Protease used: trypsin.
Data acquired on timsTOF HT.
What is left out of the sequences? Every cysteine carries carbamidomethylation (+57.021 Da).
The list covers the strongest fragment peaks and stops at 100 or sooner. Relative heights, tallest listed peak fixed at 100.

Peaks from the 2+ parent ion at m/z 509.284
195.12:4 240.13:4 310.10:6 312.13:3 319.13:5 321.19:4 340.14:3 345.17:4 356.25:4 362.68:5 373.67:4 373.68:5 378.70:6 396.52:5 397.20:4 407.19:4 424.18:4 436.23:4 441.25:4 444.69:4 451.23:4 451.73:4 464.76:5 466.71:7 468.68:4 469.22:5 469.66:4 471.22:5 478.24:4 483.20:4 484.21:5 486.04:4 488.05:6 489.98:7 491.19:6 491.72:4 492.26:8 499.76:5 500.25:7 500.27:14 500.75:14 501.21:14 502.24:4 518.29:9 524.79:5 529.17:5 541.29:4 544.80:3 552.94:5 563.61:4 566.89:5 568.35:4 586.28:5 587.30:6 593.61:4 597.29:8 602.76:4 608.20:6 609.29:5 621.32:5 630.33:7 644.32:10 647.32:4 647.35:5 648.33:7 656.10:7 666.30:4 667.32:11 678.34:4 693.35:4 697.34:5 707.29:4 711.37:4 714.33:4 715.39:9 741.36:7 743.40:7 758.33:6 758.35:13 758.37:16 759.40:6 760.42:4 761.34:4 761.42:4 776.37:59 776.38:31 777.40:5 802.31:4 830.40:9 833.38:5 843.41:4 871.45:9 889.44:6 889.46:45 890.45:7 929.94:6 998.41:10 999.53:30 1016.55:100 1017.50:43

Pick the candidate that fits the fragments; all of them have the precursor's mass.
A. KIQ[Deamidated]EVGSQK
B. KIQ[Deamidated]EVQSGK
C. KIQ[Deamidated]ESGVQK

C

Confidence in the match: 0.98
Annotation: {"518.29": "y5", "647.35": "y6", "776.38": "y7", "889.46": "y8", "500.27": "b4", "587.30": "b5", "644.32": "b6", "743.40": "b7", "871.45": "b8", "436.23": "b8++", "758.37": "y7-H2O"}